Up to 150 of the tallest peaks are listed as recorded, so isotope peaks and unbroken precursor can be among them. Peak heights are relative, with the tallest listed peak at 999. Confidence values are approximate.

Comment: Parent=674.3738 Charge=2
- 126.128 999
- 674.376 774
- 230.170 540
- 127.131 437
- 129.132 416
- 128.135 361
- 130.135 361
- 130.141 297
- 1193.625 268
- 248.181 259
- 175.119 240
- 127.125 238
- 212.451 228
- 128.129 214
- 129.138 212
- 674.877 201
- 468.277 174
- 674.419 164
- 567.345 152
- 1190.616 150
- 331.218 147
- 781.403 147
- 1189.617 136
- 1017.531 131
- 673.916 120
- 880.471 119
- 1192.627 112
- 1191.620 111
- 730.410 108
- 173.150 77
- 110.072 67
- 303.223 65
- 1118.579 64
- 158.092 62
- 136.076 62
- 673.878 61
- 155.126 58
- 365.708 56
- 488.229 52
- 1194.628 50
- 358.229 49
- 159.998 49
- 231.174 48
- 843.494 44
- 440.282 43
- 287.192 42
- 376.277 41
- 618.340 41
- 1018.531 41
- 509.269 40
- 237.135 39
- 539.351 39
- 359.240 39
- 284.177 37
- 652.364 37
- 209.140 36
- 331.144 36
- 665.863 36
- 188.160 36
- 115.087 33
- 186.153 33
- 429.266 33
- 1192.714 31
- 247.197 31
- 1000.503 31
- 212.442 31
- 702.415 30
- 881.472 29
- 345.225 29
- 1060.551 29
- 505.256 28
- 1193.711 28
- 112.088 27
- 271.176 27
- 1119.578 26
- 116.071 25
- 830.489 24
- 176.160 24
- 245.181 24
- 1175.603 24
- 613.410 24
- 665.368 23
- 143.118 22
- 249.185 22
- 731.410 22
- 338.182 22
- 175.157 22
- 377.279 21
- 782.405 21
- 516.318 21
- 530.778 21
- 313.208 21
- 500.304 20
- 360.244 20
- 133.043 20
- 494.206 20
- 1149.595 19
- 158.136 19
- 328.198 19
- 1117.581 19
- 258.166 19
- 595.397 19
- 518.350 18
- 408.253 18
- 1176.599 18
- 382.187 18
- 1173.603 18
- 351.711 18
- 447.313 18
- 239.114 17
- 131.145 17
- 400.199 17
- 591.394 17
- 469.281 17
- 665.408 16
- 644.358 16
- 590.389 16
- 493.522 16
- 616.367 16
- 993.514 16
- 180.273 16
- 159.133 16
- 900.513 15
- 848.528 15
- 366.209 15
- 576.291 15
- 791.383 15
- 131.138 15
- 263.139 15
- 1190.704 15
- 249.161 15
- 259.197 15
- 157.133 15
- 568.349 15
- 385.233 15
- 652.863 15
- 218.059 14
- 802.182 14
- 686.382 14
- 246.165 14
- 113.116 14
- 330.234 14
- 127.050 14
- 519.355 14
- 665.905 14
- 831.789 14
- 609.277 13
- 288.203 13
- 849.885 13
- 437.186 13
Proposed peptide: (+229.16)-THVYIC(+57.02)GLR - 0.99
PTMs: a TMT 6/10/11-plex tag on the N-terminus and carbamidomethylation on C6
Precursor error: -0.1 ppm
Intensity explained: 68%
Bonds covered: 8 of 8
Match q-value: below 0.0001
From protein: Ferredoxin--NADP reductase (Synpcc7942_0978, Q31PL1)
Residues: 356-364
Order taken from the database: none
Fragment assignments: 126.128 [reporter ion] | 674.376 [parent²⁺] | 230.170 [tag ion] | 127.131 [reporter ion] | 129.132 [reporter ion] | 128.135 [reporter ion] | 130.135 [reporter ion] | 130.141 [reporter ion] | 175.119 [y1] | 127.125 [reporter ion] | 128.129 [reporter ion] | 129.138 [reporter ion] | 674.877 [parent²⁺ iso1] | 468.277 [b2] | 567.345 [b3] | 331.218 [b1] | 781.403 [y6] | 1017.531 [y8] | 880.471 [y7] | 730.410 [b4] | 110.072 [Imm-H] | 303.223 [a1] | 158.092 [y1-NH3] | 136.076 [Imm-Y] | 365.708 [b4²⁺] | 488.229 [y4-NH3] | 231.174 [tag ion iso1] | 843.494 [b5] | 440.282 [a2] | 618.340 [y5] | 1018.531 [y8 iso1] | 509.269 [y8²⁺] | 539.351 [a3] | 331.144 [int. IC(+57.02)G] | 665.863 [parent-NH3²⁺] | 1000.503 [y8-NH3] | 702.415 [a4] | 881.472 [y7 iso1] | 345.225 [y3] | 1060.551 [b7] | 505.256 [y4] | 112.088 [Imm-R-NH3] | 271.176 [y2-NH3] | 665.368 [parent-H2O²⁺] | 731.410 [b4 iso1] | 782.405 [y6 iso1] | 530.778 [b7²⁺] | 133.043 [Imm-C(cam)] | 494.206 [int. YIC(+57.02)G] | 328.198 [y3-NH3] | 131.145 [reporter ion] | 400.199 [int. HVY] | 469.281 [b2 iso1] | 366.209 [b4²⁺ iso1] | 131.138 [reporter ion] | 568.349 [b3 iso1] | 288.203 [y2] | 437.186 [int. YIC(+57.02)]

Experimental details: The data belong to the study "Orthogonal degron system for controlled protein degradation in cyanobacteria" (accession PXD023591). Origin (species): Synechococcus elongatus PCC 7942 = FACHB-805. Sample conditions: strain: PCC 7942; method: TMT labelling, nanoLC-MS/MS Q Exactive HF-X, HCD DDA; mixed conditions: uninduced, 2 h induced, 4 h induced degron system (3 replicates each). Digest: trypsin.